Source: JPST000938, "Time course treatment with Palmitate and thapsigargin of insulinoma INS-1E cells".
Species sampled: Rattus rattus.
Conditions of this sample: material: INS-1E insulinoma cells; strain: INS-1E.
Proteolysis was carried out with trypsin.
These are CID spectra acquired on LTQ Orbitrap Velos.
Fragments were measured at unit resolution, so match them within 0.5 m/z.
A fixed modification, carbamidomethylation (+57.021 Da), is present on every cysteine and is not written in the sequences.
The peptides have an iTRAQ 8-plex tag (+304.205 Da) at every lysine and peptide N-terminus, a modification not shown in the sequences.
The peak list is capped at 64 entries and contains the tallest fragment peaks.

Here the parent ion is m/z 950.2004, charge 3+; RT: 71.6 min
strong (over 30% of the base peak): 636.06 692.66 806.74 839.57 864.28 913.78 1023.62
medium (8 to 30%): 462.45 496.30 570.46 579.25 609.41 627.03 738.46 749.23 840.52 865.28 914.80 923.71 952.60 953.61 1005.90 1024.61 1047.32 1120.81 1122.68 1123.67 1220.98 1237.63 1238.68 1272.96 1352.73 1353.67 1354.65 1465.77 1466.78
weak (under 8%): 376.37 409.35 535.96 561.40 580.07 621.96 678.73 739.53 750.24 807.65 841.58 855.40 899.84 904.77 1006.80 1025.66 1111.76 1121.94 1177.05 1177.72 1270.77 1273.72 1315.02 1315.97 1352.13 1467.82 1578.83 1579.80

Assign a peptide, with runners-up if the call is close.
AKDFSLILDDVAITELSFSR
Confidence in the match: 0.99

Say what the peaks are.
mz,ion
864.28,b10^2
1023.62,y9
839.57,y7
692.66,b7^2
636.06,b6^2
913.78,b11^2
806.74,b9^2
1024.61,y9+i
1237.63,y11
749.23,b8^2
462.45,b3^2
1352.73,y12
1353.67,y12+i
840.52,y7+i
1122.68,y10
1005.90,b13^2
1465.77,y13
1466.78,y13+i
738.46,y6
1238.68,y11+i
609.41,y5
952.60,y8
923.71,b3
1123.67,y10+i
1120.81,b15^2
496.30,y4
1047.32,b14-H2O^2
1220.98,b17^2
535.96,b4^2
1578.83,y14
739.53,y6+i
1111.76,b15-H2O^2
409.35,y3
376.37,b1
1579.80,y14+i
904.77,b11-H2O^2
1270.77,b6

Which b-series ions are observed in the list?
b1, b3, b4, b6, b7, b8, b9, b10, b11, b13, b15 and b17.

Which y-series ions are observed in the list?
y3, y4, y5, y6, y7, y8, y9, y10, y11, y12, y13 and y14.

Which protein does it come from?
Prohibitin-2 (Phb2, Q5XIH7, Rattus norvegicus), residues 172 to 191.